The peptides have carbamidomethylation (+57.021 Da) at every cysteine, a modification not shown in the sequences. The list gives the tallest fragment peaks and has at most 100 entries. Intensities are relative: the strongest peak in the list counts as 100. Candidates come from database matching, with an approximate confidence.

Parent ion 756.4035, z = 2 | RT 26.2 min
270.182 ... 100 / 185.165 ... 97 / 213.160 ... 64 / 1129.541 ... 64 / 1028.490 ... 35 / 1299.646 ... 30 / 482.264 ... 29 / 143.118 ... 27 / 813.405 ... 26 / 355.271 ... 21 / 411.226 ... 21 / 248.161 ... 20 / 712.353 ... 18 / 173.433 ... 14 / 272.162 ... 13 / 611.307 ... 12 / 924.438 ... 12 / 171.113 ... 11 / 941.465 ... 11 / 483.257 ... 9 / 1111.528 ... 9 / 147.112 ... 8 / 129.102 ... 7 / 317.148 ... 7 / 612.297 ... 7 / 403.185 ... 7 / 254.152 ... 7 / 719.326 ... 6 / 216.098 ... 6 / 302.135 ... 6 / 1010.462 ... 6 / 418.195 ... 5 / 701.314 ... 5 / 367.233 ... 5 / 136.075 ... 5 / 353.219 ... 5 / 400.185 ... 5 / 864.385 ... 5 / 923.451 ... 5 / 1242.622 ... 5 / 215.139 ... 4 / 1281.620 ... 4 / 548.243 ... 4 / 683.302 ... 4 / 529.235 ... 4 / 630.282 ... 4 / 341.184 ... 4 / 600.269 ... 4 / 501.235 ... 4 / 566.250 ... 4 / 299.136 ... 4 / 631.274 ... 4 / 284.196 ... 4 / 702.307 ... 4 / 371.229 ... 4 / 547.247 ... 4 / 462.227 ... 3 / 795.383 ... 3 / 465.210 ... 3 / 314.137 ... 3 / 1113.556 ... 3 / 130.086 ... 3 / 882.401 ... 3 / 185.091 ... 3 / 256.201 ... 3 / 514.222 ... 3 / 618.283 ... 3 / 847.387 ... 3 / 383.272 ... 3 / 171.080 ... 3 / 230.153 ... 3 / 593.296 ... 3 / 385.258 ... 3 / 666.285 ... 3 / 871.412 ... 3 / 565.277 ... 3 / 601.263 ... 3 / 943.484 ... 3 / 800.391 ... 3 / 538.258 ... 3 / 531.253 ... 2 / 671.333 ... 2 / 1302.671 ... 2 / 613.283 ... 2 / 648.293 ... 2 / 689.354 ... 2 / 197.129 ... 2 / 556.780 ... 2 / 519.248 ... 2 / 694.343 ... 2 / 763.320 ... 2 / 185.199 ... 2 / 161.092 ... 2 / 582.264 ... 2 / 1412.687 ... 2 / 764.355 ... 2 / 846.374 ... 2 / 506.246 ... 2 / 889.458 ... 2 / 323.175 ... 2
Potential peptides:
  VLGITSQTTEAYTK | 0.99
Monoisotopic mass: 1510.7879 Da; Mass error: +3.0 ppm; Cleavages seen: 12 of 13; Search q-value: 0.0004; Source protein: Ribonucleoside-diphosphate reductase subunit beta (nrdB, D5RET1); Taxon: Fusobacterium nucleatum; Residues the ladder does not order: V1-L2
Ion assignments: 129.102 y1-18, 130.086 y1-17, 136.075 immonium Y, 143.118 int(LG-28), 147.112 y1, 171.113 int(LG), 185.165 a2, 197.129 int(IT-18), 213.160 b2, 215.139 int(IT), 216.098 int(SQ), 230.153 y2-18, 248.161 y2, 254.152 int(GIT-18), 270.182 b3, 272.162 int(GIT), 284.196 int(LGI), 299.136 int(TSQ-18), 302.135 int(TEA), 317.148 int(TSQ), 355.271 a4, 383.272 b4, 403.185 int(TTEA), 411.226 y3, 418.195 int(TSQT), 462.227 y8-18^2+, 482.264 y4, 565.277 y10^2+, 593.296 y5-18, 611.307 y5, 694.343 y6-18, 712.353 y6, 795.383 y7-18, 813.405 y7, 923.451 y8-18, 924.438 y8-17, 941.465 y8, 1028.490 y9, 1111.528 y10-18, 1129.541 y10, 1242.622 y11, 1281.620 y12-18, 1299.646 y12

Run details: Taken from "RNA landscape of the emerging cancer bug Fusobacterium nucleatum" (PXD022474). The sample under study is from Fusobacterium nucleatum subsp. nucleatum ATCC 23726. The sample: strain: ATCC 23726. Enzyme: trypsin. Acquired on Orbitrap Fusion with HCD.